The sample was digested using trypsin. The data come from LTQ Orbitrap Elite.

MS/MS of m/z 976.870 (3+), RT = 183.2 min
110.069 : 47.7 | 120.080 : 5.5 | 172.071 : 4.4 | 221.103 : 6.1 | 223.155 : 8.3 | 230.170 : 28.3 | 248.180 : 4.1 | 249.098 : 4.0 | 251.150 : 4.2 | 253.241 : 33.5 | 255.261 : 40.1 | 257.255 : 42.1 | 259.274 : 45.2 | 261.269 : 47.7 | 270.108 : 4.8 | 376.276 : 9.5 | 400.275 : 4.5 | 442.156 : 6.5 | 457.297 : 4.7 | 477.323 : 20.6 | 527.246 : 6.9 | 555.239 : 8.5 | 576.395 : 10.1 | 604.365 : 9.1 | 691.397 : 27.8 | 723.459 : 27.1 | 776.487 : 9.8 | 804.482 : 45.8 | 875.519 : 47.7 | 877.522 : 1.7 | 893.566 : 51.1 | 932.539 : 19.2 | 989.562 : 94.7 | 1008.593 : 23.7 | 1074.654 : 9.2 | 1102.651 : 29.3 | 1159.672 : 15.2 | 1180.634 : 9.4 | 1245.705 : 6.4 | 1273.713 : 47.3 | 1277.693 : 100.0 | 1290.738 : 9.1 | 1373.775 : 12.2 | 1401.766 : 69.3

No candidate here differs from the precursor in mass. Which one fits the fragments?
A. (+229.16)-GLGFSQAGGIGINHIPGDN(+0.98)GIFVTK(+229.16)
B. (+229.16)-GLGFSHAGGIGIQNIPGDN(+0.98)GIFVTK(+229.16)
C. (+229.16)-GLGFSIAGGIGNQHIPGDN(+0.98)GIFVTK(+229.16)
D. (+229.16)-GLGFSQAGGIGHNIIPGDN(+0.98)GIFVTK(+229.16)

(+229.16)-GLGFSIAGGIGNQHIPGDN(+0.98)GIFVTK(+229.16) (C). Ion types: b and y; matched: 13 for A, 12 for B, 20 for C and 12 for D.

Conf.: confident
Matched peaks: [(376.276, "y(1)"), (477.323, "y(2)"), (576.395, "y(3)"), (723.459, "y(4)"), (893.566, "y(6)"), (1008.593, "y(7)"), (1180.634, "y(9)"), (1277.693, "y(10)"), (400.275, "b(2)"), (457.297, "b(3)"), (604.365, "b(4)"), (691.397, "b(5)"), (804.482, "b(6)"), (875.519, "b(7)"), (932.539, "b(8)"), (989.562, "b(9)"), (1102.651, "b(10)"), (1159.672, "b(11)"), (1273.713, "b(12)"), (1401.766, "b(13)"), (776.487, "a(6)"), (1074.654, "a(10)"), (1373.775, "a(13)"), (172.071, "internal GN"), (223.155, "internal HI-CO"), (251.150, "internal HI"), (270.108, "internal PGD"), (442.156, "internal PGDN(+0.98)G"), (555.239, "internal PGDN(+0.98)GI"), (110.069, "immonium H"), (120.080, "immonium F"), (230.170, "cleaved tag")]